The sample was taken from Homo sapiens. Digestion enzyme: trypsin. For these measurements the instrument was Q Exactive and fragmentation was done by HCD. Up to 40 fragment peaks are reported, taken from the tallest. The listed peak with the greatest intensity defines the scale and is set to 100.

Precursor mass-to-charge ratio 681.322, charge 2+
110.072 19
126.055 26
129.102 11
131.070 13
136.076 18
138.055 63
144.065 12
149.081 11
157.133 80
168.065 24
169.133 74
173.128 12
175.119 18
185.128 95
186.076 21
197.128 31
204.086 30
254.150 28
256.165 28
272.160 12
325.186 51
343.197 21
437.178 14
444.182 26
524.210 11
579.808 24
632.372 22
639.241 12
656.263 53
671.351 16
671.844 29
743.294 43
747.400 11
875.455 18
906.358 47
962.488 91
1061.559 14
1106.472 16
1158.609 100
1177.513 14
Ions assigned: y4 (444.182) | y6 (656.263) | y7 (743.294) | y8 (906.358) | y10 (1106.472) | y11 (1177.513) | b2 (185.128) | b3 (256.165) | b4 (343.197) | y6-NH3 (639.241) | b4-H2O (325.186) | a2 (157.133) | LAS-H2O internal (254.150) | LAS internal (272.160) | SPDH internal (437.178) | PDHSS internal (524.210) | imm(H) (110.072) | imm(Y) (136.076)
Proposed peptide: ALASIYSPDHSSN 99%
Protein match: Transcription factor E2-alpha (TCF3, P15923)
Residues: 335-347
Precursor neutral mass: 1360.629 Da
Peptide ends: one end was not made by the enzyme